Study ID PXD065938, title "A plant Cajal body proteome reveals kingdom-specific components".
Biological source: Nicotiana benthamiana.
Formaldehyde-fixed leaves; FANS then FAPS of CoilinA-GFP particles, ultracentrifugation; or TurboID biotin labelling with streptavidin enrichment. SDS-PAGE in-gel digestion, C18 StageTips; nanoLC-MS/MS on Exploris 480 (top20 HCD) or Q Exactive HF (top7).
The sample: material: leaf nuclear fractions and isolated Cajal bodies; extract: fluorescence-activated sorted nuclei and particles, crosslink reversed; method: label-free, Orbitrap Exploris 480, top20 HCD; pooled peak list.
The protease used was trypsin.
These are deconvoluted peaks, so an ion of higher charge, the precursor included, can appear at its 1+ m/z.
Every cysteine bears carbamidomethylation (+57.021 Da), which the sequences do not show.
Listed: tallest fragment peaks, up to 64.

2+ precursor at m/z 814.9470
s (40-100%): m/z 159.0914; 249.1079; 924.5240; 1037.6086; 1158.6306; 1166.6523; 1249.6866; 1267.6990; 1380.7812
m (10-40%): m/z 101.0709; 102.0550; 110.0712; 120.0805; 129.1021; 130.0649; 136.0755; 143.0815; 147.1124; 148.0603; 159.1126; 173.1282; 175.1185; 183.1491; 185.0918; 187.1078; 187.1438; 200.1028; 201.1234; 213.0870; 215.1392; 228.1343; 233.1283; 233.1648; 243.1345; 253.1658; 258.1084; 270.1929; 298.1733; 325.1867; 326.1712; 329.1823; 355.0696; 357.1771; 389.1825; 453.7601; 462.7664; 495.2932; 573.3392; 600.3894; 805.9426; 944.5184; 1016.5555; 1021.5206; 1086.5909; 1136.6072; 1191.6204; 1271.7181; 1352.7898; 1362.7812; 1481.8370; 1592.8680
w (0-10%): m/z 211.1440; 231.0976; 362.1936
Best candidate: IRPGISNSVIETLTE, probability 99%
Elemental formula: C70H121N19O25 | Error: +0.8 ppm | Bonds covered: 7 of 14 | Observed mass: 1627.879 Da | Peptide ends: one end was not made by the enzyme | Residues whose order the peaks leave open: I1-R2, P3-V9
Fragment assignments:
- 102.0550: immonium E
- 148.0603: y1
- 159.1126: internal SV-CO
- 173.1282: internal IS-CO
- 187.1078: internal SV
- 187.1438: internal TL-CO
- 201.1234: internal IS
- 215.1392: internal TL
- 231.0976: y2-H2O
- 243.1345: internal IE
- 249.1079: y2
- 253.1658: b2-NH3
- 270.1929: b2
- 362.1936: y3
- 453.7601: b9-H2O^2+
- 462.7664: b9^2+
- 805.9426: precursor-H2O^2+
- 924.5240: b9
- 1037.6086: b10
- 1166.6523: b11
- 1249.6866: b12-H2O
- 1267.6990: b12
- 1352.7898: a13
- 1362.7812: b13-H2O
- 1380.7812: b13
- 1481.8370: b14